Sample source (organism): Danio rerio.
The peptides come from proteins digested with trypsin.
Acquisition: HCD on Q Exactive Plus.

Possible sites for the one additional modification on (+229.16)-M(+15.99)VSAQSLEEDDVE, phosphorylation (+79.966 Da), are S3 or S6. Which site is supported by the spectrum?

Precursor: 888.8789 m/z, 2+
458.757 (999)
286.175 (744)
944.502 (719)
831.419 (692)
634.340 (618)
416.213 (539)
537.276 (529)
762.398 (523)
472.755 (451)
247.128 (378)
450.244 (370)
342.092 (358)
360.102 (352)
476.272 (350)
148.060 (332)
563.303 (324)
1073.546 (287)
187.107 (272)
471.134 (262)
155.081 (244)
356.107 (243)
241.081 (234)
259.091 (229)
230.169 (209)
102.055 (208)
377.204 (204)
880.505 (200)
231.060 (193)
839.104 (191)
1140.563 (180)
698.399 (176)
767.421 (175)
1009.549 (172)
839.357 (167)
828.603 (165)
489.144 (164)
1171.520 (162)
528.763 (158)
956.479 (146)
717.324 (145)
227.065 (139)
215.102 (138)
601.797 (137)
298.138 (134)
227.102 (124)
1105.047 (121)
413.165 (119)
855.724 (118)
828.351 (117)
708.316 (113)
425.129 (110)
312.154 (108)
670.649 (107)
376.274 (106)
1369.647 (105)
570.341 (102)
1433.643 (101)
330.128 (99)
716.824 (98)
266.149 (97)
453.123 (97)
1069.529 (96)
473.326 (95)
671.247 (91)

Putting the modification on S6 matches b3 at 563.303, b4 at 634.340 and b5 at 762.398; putting it on S3 does not. Site assignment: S6 ((+229.16)-M(+15.99)VSAQS(+79.97)LEEDDVE).

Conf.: 99%
Assignments:
148.06  y1
247.13  y2
377.20  b1
476.27  b2
563.30  b3
634.34  b4
762.40  b5
1171.52  b8
570.34  b4-CH4SO
698.40  b5-CH4SO
831.42  b6-H3PO4
944.50  b7-H3PO4
1073.55  b8-H3PO4
330.13  internal DDV
342.09  internal EDD-H2O
360.10  internal EDD
489.14  internal EEDD
102.06  imm(E)
230.17  intact tag